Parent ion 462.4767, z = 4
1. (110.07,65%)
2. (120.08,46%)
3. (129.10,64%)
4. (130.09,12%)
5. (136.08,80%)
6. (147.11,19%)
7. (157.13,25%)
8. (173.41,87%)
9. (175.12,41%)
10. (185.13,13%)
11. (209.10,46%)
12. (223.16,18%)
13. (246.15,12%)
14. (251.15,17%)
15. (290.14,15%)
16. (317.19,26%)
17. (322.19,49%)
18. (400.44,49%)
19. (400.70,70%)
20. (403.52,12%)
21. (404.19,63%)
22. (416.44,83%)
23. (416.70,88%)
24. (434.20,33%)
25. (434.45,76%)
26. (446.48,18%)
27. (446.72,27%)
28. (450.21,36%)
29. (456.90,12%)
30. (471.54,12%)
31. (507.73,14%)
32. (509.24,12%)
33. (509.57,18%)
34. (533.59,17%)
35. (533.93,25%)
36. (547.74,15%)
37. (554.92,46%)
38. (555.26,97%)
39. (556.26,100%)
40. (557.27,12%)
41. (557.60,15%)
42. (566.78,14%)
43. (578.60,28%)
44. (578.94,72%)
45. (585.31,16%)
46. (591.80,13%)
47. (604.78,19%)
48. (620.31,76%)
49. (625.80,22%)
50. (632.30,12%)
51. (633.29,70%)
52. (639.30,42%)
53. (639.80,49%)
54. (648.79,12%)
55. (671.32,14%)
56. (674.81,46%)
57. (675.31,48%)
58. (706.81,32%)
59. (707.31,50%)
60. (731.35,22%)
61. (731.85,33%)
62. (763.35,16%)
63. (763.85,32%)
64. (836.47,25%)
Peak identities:
  175.12 y1
  246.15 y2
  317.19 y3
  450.21 y7(2+)
  507.73 y8(2+)
  556.26 y9(2+)
  604.78 y10(2+)
  403.52 y10(3+)
  633.29 y11(2+)
  706.81 y12(2+)
  471.54 y12(3+)
  763.35 y13(2+)
  509.24 y13(3+)
  554.92 y14(3+)
  416.44 y14(4+)
  578.60 y15(3+)
  434.20 y15(4+)
  185.13 b2
  322.19 b3
  547.74 y9-NH3(2+)
  674.81 y12-CH4SO(2+)
  731.35 y13-CH4SO(2+)
  157.13 a2
  446.48 precursor-CH4SO(4+)
  110.07 Imm-H
  416.70 y14(4+) iso1
  446.72 precursor-CH4SO(4+) iso1
  509.57 y13(3+) iso1
  675.31 y12-CH4SO(2+) iso1
  707.31 y12(2+) iso1
  731.85 y13-CH4SO(2+) iso1
First choice: IAHIM(ox)GPPDRC(cam)EHAAR, probability 99%
Mods: oxidation on M5 and carbamidomethylation on C11; Molecular formula: C76H123N27O23S2; Intensity explained: 47%; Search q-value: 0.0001; Protein match: Far upstream element-binding protein 2 (KHSRP, Q92945); Organism: Homo sapiens; Measured neutral mass: 1845.878 Da; Order taken from the database: R10-H13

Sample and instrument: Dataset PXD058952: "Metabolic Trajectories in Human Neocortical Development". Species of origin: Homo sapiens. The digestion used trypsin. Instrument: Orbitrap Fusion, HCD.